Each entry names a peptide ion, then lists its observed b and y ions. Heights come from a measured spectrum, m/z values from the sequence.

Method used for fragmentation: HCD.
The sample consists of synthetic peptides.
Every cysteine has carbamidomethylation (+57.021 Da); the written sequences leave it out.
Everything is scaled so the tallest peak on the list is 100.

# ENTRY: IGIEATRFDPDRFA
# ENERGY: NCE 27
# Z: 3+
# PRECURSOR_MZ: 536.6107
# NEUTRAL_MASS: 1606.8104
       m/z intensidad asignación
   171.113          7        b_2
   237.123          1        y_2
   284.197          2        b_3
   303.156          1      y_5²⁺
   371.216          1      b_7²⁺
   393.224          2        y_3
   413.239          1        b_4
   502.264          1      b_9²⁺
   508.251          1        y_4
   512.254          1      y_8²⁺
   562.778          4      y_9²⁺
   598.296         19     y_10²⁺
   605.304         16        y_5
   662.818         43     y_11²⁺
   719.360         23     y_12²⁺
   720.331          6        y_6
   741.425          1        b_7
   747.870        100     y_13²⁺
   867.400          1        y_7
  1003.521          1        b_9

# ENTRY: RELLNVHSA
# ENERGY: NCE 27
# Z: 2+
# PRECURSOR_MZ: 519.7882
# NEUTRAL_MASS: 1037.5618
       m/z intensidad asignación
   177.087          8        y_2
   256.663          1      b_4²⁺
   286.151          1        b_2
   313.685          3      b_5²⁺
   314.146         25        y_3
   363.219          2      b_6²⁺
   399.235          1        b_3
   413.214          3        y_4
   431.748        100      b_7²⁺
   475.264         74      b_8²⁺
   512.319          5        b_4
   527.257          2        y_5
   626.362         19        b_5
   640.341          1        y_6
   725.430         99        b_6
   753.425          1        y_7
   862.489          9        b_7
   882.468          1        y_8

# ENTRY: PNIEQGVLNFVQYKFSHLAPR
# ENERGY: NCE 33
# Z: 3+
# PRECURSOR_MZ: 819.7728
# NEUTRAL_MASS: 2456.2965
       m/z intensidad asignación
   175.119         14        y_1
   212.103        100        b_2
   272.172         18        y_2
   325.187         30        b_3
   343.209         20        y_3
   454.230         18        b_4
   456.293         12        y_4
   478.277          3      y_8²⁺
   559.809          3      y_9²⁺
   582.288          9        b_5
   593.352         13        y_5
   673.372         13     y_11²⁺
   680.384         19        y_6
   738.378          9        b_7
   746.907          7     y_12²⁺
   803.928         12     y_13²⁺
   827.452         36        y_7
   851.462          4        b_8
   860.470         28     y_14²⁺
   910.004          8     y_15²⁺
   938.515         41     y_16²⁺
   955.547         27        y_8
   965.505         15        b_9
  1002.544         14     y_17²⁺
  1058.055          3     b_18²⁺
  1067.066         23     y_18²⁺
  1118.611         23        y_9
  1123.608          9     y_19²⁺
  1180.629          9     y_20²⁺
  1246.669         32       y_10
  1345.738         14       y_11
  1492.806          4       y_12

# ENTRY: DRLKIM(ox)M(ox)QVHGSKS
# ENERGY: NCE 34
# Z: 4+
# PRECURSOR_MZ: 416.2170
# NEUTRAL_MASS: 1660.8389
       m/z intensidad asignación
   106.050         83        y_1
   234.145         23        y_2
   257.161          6      b_4²⁺
   258.132         20      y_5²⁺
   272.135         28        b_2
   313.703         23      b_5²⁺
   321.177          7        y_3
   378.198         60        y_4
   385.219         26        b_3
   387.221          8      b_6²⁺
   428.890          9     b_10³⁺
   445.213          7      y_8²⁺
   447.897         11     b_11³⁺
   513.314        100        b_4
   515.257         44        y_5
   516.278         26     y_13³⁺
   519.606          7     b_13³⁺
   524.768         13      b_8²⁺
   574.302         15      b_9²⁺
   614.326          7        y_6
   626.398         11        b_5